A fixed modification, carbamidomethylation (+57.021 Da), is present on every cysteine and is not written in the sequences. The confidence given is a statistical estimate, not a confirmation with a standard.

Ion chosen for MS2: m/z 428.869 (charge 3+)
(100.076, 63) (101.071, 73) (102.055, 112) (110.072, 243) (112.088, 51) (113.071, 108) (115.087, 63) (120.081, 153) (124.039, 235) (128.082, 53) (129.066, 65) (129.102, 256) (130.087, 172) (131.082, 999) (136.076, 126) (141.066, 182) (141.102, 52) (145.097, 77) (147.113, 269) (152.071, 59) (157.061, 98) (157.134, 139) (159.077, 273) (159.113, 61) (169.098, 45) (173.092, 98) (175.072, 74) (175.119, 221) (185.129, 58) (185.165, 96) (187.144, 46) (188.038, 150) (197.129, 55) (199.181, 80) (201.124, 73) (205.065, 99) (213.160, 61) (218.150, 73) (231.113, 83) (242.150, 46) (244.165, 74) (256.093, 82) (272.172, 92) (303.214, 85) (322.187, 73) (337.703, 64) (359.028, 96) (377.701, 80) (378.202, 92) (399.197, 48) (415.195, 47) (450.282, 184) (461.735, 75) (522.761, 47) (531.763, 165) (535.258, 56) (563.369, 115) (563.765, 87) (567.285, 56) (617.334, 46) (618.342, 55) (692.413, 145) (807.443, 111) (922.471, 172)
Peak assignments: 147.113 [y(1) +K] | 303.214 [y(2) +R] | 450.282 [y(3) +F] | 563.369 [y(4) +L] | 692.413 [y(5) +E] | 807.443 [y(6) +D] | 922.471 [y(7) +D] | 461.735 [y(7)²⁺] | 535.258 [y(8)²⁺ +M[+15.9949]] | 563.765 [y(9)²⁺ +G] | 159.077 [b(2) +SA] | 129.102 [y(1)-H2O] | 130.087 [y(1)-NH3] | 337.703 [y(5)-H2O²⁺] | 531.763 [y(9)-CH4SO²⁺] | 141.066 [b(2)-H2O] | 131.082 [a(2)] | 101.071 [int(AG-CO)] | 129.066 [int(AG)] | 205.065 [int(GM[+15.9949])] | 102.055 [immonium E] | 112.088 [immonium R-NH3] | 120.081 [immonium F]
Best candidate: SAGM[+15.9949]DDELFRK
Posterior probability: 99%
Mods: oxidation on M4; Molecular formula: C53H85N15O20S; Monoisotopic mass: 1283.5816 Da; Share of listed intensity explained: 53%; Source protein: Secretory carrier-associated membrane protein (scm-1, G5EED5); Protein positions: 64-74; Species: Caenorhabditis elegans; Precursor neutral mass: 1283.585 Da; Residues whose order the peaks leave open: S1-A2

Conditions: Organisms in this study: Caenorhabditis elegans and Homo sapiens. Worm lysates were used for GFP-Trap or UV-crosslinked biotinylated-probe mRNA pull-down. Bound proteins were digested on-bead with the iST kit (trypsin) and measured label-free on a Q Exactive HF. Proteolytic enzyme: trypsin. Spectra were recorded on Q Exactive HF using HCD fragmentation.